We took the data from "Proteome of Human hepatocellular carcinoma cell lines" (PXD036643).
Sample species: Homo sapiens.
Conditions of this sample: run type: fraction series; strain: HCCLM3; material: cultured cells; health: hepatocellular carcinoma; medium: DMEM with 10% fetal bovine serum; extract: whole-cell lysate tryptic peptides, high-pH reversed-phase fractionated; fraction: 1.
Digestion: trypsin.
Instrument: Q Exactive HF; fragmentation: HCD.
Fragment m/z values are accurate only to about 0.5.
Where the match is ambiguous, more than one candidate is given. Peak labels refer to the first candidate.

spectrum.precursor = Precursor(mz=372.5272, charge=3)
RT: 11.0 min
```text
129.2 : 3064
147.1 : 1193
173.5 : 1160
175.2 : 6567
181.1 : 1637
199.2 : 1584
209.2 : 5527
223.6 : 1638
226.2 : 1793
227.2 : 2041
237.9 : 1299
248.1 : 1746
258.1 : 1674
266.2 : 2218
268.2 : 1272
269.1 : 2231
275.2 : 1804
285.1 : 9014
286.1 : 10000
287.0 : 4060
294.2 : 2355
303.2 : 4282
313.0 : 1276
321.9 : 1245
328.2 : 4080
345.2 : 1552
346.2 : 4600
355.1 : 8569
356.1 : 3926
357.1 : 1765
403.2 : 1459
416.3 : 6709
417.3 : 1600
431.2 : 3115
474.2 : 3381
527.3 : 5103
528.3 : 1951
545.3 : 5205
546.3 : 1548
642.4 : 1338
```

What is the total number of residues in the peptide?
The peptide has 10 residues.

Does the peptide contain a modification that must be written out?
No.

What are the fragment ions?
175.2 y1 +R; 303.2 y2 +Q; 416.3 y3 +L; 545.3 y4 +E; 642.4 y5 +P; 321.9 y5++; 209.2 b2 +AH; 346.2 b3 +H; 474.2 b5 +AG; 237.9 b5++; 286.1 b6++ +P; 328.2 b3-H2O; 181.1 a2; 546.3 y4 iso1

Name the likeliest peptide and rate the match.
* AHHAGPELQR | 99%

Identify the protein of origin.
Sodium bicarbonate cotransporter 3 (SLC4A7, Q9Y6M7), residues 568 to 577.

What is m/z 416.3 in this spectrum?
Assignment for m/z 416.3: y3, i.e. the last 3 residues (LQR), charge 1+.